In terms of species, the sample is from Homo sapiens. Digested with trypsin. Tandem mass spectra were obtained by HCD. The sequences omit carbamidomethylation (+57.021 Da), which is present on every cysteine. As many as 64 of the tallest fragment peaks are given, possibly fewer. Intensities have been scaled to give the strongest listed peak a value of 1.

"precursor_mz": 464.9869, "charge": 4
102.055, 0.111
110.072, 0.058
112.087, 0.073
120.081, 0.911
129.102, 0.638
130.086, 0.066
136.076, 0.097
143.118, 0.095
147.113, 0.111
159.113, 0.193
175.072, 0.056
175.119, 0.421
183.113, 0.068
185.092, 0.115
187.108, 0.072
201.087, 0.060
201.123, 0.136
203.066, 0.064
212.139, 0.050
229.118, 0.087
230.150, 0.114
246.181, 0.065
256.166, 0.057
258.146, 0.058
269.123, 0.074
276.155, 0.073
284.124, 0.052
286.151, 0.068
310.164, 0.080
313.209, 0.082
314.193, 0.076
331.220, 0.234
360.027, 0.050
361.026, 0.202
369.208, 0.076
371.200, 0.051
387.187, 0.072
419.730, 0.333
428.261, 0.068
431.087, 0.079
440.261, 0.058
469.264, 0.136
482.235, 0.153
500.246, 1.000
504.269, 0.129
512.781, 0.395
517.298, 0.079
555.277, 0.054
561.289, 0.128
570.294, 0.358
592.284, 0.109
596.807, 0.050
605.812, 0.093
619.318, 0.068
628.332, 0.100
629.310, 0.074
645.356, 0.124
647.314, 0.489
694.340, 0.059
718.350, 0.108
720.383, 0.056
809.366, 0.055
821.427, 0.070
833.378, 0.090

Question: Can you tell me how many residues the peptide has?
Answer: It contains 15 residues.

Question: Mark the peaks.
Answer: 175.119 y1, 331.220 y2, 369.208 y5(2+), 419.730 y6(2+), 469.264 y7(2+), 512.781 y8(2+), 570.294 y9(2+), 605.812 y10(2+), 286.151 b2, 500.246 b4, 647.314 b5, 718.350 b6, 833.378 b7, 313.209 y2-H2O, 314.193 y2-NH3, 592.284 y4-NH3, 720.383 y5-NH3, 821.427 y6-NH3, 504.269 y8-NH3(2+), 561.289 y9-H2O(2+), 596.807 y10-H2O(2+), 269.123 b2-NH3, 482.235 b4-H2O, 629.310 b5-H2O, 102.055 a1, 619.318 a5, 159.113 internal SV-CO, 175.072 internal DS-CO, 183.113 internal VT-H2O, 187.108 internal SV, 201.123 internal VT, 203.066 internal DS, 212.139 internal TK-H2O, 230.150 internal TK, 371.200 internal RVD, 112.087 R-NH3 immonium, 120.081 F immonium, 136.076 Y immonium

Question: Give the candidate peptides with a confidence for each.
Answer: ERVDFADSVTKYDRR
Chance of being right: 99%

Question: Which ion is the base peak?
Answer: What appears at m/z 500.246 is b4, namely the first 4 residues (ERVD), charge 1+.

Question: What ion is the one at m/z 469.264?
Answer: The peak at m/z 469.264 is the ion y7(2+), which here means the last 7 residues (VTKYDRR), charge 2+.

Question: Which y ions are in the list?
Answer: y1, y2, y5, y6, y7, y8, y9 and y10.